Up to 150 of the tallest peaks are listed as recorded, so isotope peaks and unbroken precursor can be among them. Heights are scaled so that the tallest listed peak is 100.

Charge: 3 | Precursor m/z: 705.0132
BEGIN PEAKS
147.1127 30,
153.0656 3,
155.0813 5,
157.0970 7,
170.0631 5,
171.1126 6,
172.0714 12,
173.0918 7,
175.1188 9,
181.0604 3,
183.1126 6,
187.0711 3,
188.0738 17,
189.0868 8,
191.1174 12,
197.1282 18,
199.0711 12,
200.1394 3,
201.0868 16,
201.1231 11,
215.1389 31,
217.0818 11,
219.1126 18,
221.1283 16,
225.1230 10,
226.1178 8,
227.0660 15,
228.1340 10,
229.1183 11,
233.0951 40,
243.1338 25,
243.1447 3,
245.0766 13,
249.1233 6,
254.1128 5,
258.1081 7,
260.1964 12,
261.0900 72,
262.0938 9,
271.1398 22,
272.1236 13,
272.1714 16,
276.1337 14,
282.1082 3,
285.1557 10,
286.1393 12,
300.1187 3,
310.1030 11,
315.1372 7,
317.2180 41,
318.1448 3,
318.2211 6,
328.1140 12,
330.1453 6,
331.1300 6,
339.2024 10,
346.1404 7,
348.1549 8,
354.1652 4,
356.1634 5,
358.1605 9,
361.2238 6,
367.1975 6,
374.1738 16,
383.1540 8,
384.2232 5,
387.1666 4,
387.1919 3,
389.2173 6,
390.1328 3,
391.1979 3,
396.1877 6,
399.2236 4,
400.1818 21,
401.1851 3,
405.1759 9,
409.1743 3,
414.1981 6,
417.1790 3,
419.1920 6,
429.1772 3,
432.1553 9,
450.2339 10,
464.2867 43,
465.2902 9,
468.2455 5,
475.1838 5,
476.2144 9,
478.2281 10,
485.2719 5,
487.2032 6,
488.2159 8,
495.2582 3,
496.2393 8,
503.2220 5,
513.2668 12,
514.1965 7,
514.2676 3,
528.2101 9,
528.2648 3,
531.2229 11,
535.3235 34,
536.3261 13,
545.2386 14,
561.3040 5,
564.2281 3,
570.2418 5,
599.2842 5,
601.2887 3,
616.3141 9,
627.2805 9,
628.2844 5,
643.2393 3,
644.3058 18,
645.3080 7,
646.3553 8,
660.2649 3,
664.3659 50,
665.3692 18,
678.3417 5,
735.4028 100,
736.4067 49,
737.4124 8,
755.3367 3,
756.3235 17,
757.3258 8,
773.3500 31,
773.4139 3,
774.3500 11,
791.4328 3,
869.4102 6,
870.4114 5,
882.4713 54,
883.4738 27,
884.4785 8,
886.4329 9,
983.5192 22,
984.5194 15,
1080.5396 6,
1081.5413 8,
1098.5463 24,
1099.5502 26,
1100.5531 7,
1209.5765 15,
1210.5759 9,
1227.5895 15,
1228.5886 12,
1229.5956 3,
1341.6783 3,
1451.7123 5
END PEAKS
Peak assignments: y1 = 147.1127, int(GV) = 157.0970, int(GI) = 171.1126, int(NG) = 172.0714, int(AE-CO) = 173.0918, int(DT-CO) = 189.0868, int(FA-CO) = 191.1174, int(DT-H2O) = 199.0711, int(IN-CO) = 200.1394, int(AE) = 201.0868, int(VE-CO) = 201.1231, int(EI-CO) = 215.1389, int(DT) = 217.0818, int(FA) = 219.1126, int(TF-CO) = 221.1283, int(EI-H2O) = 225.1230, int(ED-H2O) = 227.0660, int(IN) = 228.1340, int(VE) = 229.1183, a2 = 233.0951, int(EI) = 243.1338, int(ED) = 245.0766, int(TF) = 249.1233, int(AEA-H2O) = 254.1128, y2 = 260.1964, b2 = 261.0900, b2+i = 262.0938, int(NGV) = 271.1398, int(AEA) = 272.1236, int(AFG) = 276.1337, int(ING) = 285.1557, int(GVE) = 286.1393, y3 = 317.2180, y3+i = 318.2211, int(FAE-H2O) = 330.1453, int(FAE) = 348.1549, b3-H2O = 356.1634, int(IED) = 358.1605, b3 = 374.1738, int(INGV) = 384.2232, int(AFGI) = 389.2173, int(GVEI) = 399.2236, int(NGVE) = 400.1818, int(NGVE)+i = 401.1851, int(EAFG) = 405.1759, int(EING) = 414.1981, int(FAEA) = 419.1920, y4 = 464.2867, y4+i = 465.2902, int(EIED) = 487.2032, b4 = 488.2159, b5-NH3 = 528.2101, y5 = 535.3235, y5+i = 536.3261, b5 = 545.2386, a6 = 616.3141, b6-NH3 = 627.2805, b6-NH3+i = 628.2844, b6 = 644.3058, b6+i = 645.3080, y6-H2O = 646.3553, y6 = 664.3659, y6+i = 665.3692, y7 = 735.4028, y7+i = 736.4067, y7+2i = 737.4124, b7-H2O = 755.3367, b7-NH3 = 756.3235, b7-NH3+i = 757.3258, b7 = 773.3500, b7+i = 774.3500, b8-NH3 = 869.4102, b8-NH3+i = 870.4114, y8 = 882.4713, y8+i = 883.4738, y8+2i = 884.4785, b8 = 886.4329, y9 = 983.5192, y9+i = 984.5194, y10-H2O = 1080.5396, y10-H2O+i = 1081.5413, y10 = 1098.5463, y10+i = 1099.5502, y10+2i = 1100.5531, y11-H2O = 1209.5765, y11-H2O+i = 1210.5759, y11 = 1227.5895, y11+i = 1228.5886, y11+2i = 1229.5956, y13-H2O = 1451.7123
Candidates: {"MEINGVEIEDTFAEAFGIK": 0.99}
PTMs: none; Precursor error: +4.4 ppm; Explained intensity: 80%; Bonds covered: 17 of 18; Protein: Formylmethanofuran--tetrahydromethanopterin formyltransferase (ftr, P21348); Species: Methanothermobacter thermautotrophicus; Measured neutral mass: 2112.018 Da; Residues the ladder does not order: M1-E2

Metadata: The sample: organism: SEM1b microbial consortium (Ruminiclostridium thermocellum, Coprothermobacter proteolyticus, Methanothermobacter thermautotrophicus and others); material: cells from culture; medium: spruce cellulose medium; time: 13 h. The digesting enzyme was trypsin. Peptides were fragmented with HCD and the spectra were recorded on Q Exactive.